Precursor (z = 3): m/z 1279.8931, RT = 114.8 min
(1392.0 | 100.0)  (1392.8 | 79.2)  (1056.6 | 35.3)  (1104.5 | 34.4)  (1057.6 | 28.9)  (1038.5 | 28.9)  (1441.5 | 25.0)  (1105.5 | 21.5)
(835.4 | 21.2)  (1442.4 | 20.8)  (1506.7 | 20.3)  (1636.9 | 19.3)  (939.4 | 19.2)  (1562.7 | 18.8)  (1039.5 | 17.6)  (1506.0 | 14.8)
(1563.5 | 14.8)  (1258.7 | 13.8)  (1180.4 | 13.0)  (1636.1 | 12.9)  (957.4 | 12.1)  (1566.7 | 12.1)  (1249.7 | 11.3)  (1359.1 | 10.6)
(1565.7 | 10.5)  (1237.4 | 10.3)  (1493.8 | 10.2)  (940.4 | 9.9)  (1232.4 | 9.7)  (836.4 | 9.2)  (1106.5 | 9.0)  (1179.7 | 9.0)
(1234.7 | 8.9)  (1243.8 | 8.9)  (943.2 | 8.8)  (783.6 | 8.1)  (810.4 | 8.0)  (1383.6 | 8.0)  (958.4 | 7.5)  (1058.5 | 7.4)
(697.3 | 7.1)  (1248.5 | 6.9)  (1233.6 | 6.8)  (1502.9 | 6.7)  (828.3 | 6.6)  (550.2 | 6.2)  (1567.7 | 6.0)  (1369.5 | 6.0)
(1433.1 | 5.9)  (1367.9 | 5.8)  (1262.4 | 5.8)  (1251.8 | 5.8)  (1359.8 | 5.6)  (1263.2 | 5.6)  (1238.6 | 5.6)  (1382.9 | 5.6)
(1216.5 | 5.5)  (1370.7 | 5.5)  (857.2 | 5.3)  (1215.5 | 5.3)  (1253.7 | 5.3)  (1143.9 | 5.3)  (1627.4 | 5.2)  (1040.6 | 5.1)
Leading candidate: EGDHEFLEVPEAQEDVEATFPVHQPGN(deam)YSC(cam)SYR - 85%
PTMs: deamidation on N27 and carbamidomethylation on C30
Theoretical neutral mass: 3836.6537 Da
Error: +1.0 ppm
Explained intensity: 54%
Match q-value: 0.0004
Protein's organism: Homo sapiens
Measured neutral mass: 3836.657 Da
Fragment matches:
550.2 → b5-H2O
697.3 → b6-H2O
783.6 → y13++
810.4 → b7-H2O
828.3 → b7
835.4 → y6
836.4 → y6 isotope
939.4 → b8-H2O
940.4 → b8-H2O isotope
943.2 → y16++
957.4 → b8
958.4 → b8 isotope
1038.5 → b9-H2O
1039.5 → b9-H2O isotope
1056.6 → b9 or b28+++
1104.5 → y9
1105.5 → y9 isotope
1215.5 → y10-NH3
1232.4 → y10
1369.5 → y11
1370.7 → y11 isotope
1392.0 → y24++
1441.5 → y25++
1506.0 → y26++
1562.7 → y27++
1565.7 → y13
1566.7 → y13 isotope
1636.1 → y28++

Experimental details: The sample originates from Homo sapiens. Sample details: method: Orbitrap Fusion Lumos, trypsin digest, CID. Protease used: trypsin. Fragmentation | CID. Fragments were measured at unit resolution, so match them within 0.5 m/z.